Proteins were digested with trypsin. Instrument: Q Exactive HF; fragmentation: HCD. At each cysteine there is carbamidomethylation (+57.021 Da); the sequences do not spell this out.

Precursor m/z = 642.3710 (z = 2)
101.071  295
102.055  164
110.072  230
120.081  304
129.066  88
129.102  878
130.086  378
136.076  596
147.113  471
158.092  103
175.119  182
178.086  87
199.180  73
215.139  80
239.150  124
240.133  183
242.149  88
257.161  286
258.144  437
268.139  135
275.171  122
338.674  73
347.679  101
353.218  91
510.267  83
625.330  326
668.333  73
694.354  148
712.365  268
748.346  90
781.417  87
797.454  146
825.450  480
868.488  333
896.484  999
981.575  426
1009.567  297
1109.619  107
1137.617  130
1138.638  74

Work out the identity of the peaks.
147.113 is y1 | 275.171 is y2 | 268.139 is b2 | 510.267 is b4 | 712.365 is b6 | 825.450 is b7 | 896.484 is b8 | 1009.567 is b9 | 1137.617 is b10 | 129.102 is y1-18 | 130.086 is y1-17 | 257.161 is y2-18 | 258.144 is y2-17 | 694.354 is b6-18 | 347.679 is b6-18^2 | 797.454 is a7 | 868.488 is a8 | 981.575 is a9 | 215.139 is int. TL | 242.149 is int. LQ | 101.071 is imm(Q) | 102.055 is imm(E)

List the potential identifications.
{"[Gln->pyro-Glu]-QRLETTLALQK": "99%"}

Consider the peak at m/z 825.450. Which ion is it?
m/z: 825.450 | Ion: b7 | Description: the first 7 residues (QRLETTL), charge 1+

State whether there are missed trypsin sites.
Total missed: 1 (after R2).

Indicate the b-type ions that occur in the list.
b2, b4, b6, b7, b8, b9 and b10.

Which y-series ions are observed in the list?
y1 and y2.